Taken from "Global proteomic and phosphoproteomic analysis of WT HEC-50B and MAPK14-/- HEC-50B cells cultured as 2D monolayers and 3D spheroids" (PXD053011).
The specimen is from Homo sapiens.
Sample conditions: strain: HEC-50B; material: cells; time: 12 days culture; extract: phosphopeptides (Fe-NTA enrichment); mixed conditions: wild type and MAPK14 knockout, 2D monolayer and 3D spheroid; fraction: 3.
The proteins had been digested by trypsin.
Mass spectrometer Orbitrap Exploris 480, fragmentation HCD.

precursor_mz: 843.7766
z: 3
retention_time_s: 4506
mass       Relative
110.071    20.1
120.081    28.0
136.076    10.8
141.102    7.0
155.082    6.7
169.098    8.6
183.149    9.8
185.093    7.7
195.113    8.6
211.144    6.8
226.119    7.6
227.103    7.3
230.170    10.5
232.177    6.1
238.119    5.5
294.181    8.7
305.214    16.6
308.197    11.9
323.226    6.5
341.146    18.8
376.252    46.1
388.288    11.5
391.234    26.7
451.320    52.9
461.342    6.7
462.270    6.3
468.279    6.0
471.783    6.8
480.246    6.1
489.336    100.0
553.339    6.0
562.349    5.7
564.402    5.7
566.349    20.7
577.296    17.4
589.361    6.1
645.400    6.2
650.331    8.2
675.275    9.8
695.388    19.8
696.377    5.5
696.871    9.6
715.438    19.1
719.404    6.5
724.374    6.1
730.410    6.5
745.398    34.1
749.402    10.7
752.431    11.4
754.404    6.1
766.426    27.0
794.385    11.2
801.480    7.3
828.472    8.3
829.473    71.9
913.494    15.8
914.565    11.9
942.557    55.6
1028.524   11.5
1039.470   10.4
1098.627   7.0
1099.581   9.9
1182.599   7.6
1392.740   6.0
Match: [TMTpro]-AIPENLPPLT[Phospho]ADFAEDK[TMTpro], 0.99
Calculated monoisotopic mass: 2528.3061 Da | Precursor mass error: +0.8 ppm | Explained intensity: 69% | Termini: one end was not made by the enzyme | Order not fixed by the main ion series: P3-E4, P7-A11
Ion assignments: y1 +K[TMTpro] (451.320), y2 +D (566.349), y3 +E (695.388), y4 +A (766.426), y5 +F (913.494), y6 +D (1028.524), y11^2 (794.385), b1 +[TMTpro]-A (376.252), b2 +I (489.336), b4 +PE (715.438), b5 +N (829.473), b6 +L (942.557), y4-17 (749.402), y8-98 (1182.599), y10-98 (1392.740), y10-98^2 (696.871), y11-98^2 (745.398), a2 (461.342), a5 (801.480), a6 (914.565), IP-28 internal (183.149), PP internal (195.113), IP internal (211.144), PE internal (227.103), LPP internal (308.197), PEN internal (341.146), PPLT[Phospho]AD internal (675.275), Imm-F (120.081), whole tag (305.214)